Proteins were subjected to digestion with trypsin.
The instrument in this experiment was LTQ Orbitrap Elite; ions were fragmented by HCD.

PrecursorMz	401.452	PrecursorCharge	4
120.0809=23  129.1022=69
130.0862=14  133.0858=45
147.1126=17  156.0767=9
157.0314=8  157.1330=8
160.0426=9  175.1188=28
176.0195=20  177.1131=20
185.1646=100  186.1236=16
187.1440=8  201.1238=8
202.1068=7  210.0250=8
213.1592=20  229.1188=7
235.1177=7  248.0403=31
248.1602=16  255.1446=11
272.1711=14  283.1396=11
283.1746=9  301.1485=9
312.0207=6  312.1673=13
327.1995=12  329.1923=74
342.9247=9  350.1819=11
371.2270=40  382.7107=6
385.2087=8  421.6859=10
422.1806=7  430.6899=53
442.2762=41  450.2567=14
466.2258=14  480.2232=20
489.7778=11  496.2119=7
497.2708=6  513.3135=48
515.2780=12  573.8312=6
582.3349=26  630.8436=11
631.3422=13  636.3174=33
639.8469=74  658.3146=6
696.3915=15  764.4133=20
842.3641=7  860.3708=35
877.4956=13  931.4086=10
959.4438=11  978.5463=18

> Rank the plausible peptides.
  KREEDSDVMALGPR (near certain, 99%)

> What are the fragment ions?
ion	m/z
y1	175.1188
y2	272.1711
y3	329.1923
y4	442.2762
y5	513.3135
b5	658.3146
b7	860.3708
b7(2+)	430.6899
b8	959.4438
b8(2+)	480.2232
y2-17	255.1446
y3-17	312.1673
b7-18	842.3641
b7-18(2+)	421.6859
b7-17(2+)	422.1806